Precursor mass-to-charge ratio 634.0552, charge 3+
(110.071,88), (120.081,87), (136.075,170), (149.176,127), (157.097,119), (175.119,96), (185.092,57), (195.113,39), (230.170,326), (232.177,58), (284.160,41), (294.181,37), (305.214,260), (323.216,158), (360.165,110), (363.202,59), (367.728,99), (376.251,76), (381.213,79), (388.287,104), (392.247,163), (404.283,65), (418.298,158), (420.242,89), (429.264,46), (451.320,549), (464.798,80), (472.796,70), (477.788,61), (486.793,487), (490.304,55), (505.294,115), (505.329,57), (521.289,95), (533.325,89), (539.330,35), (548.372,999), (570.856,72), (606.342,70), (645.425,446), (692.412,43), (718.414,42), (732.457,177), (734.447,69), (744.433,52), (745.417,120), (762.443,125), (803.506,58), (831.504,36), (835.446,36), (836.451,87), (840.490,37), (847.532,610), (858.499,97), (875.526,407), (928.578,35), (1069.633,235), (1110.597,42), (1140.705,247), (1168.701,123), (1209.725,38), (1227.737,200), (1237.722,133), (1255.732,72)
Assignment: (tmtpro)-REATLPPVSPPK(tmtpro) (confidence 99%)
Modifications: a TMTpro tag on the N-terminus and a TMTpro tag on K12
Elemental formula: C74[13C]14H148N18[15N]4O23
Calculated mass: 1899.1439 Da
Precursor error: -0.1 ppm
Explained intensity: 67%
Bonds covered: 8 of 11
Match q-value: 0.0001
Fragment annotation: [(157.10, "int(SP-CO)"), (185.09, "int(SP)"), (195.11, "int(PP)"), (284.16, "int(PVS)"), (294.18, "int(PPV)"), (305.21, "tag ion"), (323.22, "y3++"), (381.21, "int(PPVS)"), (429.26, "b5-H2O++"), (451.32, "y1"), (477.79, "b6-H2O++"), (486.79, "b6++"), (548.37, "y2"), (645.43, "y3"), (732.46, "y4"), (734.45, "a4"), (744.43, "b4-H2O"), (745.42, "b4-NH3"), (762.44, "b4"), (847.53, "a5"), (858.50, "b5-NH3"), (875.53, "b5"), (928.58, "y6"), (1069.63, "b7"), (1140.71, "a8"), (1168.70, "b8"), (1227.74, "a9"), (1237.72, "b9-H2O"), (1255.73, "b9")]

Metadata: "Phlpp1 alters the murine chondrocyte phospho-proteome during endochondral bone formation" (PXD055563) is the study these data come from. Organism of origin: Mus musculus. The sample: material: chondrocytes; extract: total protein (unenriched); fraction: 08. Digestion: trypsin. What were the spectra measured on? Orbitrap Fusion Lumos.